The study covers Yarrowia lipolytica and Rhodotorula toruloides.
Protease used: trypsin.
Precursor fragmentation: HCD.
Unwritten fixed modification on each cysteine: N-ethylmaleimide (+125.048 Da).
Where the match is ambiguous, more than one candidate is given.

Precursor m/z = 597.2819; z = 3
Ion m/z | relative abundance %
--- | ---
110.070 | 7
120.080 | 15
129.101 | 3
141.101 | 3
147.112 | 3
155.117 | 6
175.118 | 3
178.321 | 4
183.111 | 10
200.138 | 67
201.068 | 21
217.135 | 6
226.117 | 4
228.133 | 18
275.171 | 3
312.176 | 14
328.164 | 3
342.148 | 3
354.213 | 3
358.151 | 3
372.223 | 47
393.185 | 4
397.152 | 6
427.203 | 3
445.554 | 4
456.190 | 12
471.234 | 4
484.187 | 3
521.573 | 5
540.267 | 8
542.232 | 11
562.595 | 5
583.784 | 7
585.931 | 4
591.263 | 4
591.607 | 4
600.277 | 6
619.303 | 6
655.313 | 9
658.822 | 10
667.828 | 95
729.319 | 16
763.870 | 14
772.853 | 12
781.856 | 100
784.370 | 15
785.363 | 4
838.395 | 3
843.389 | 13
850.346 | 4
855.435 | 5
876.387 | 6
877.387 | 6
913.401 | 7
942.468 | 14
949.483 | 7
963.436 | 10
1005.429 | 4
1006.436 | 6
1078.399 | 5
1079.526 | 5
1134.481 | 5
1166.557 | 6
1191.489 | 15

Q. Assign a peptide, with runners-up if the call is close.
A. NLCPASHSACAIPGAK
Certainty: 0.99
Alternative assignments: none found

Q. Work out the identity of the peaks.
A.
147.112: y1 +K
275.171: y3 +GA
372.223: y4 +P
855.435: y8
942.468: y9 +S
1079.526: y10 +H
540.267: y10^2
1166.557: y11 +S
583.784: y11^2
619.303: y12^2 +A
667.828: y13^2 +P
445.554: y13^3
781.856: y14^2 +C
521.573: y14^3
838.395: y15^2 +L
228.133: b2 +NL
456.190: b3 +C
1006.436: b9
129.101: y1-H2O
354.213: y4-H2O
658.822: y13-H2O^2
772.853: y14-H2O^2
200.138: a2
591.607: precursor-NH3^3
226.117: PGA internal
342.148: LC internal
393.185: PASH internal
397.152: CPA internal
484.187: CPAS internal
110.070: immonium H
Probable second peptide in the scan: HGYIEEFEEIDDHR (3+, m/z 596.93): y1 175.118, y2 312.176, b3 358.151, y3 427.203, b4 471.234, y4 542.232, b5 600.277, y5 655.313, b6 729.319, b7 876.387, y7 913.401, b8 1005.429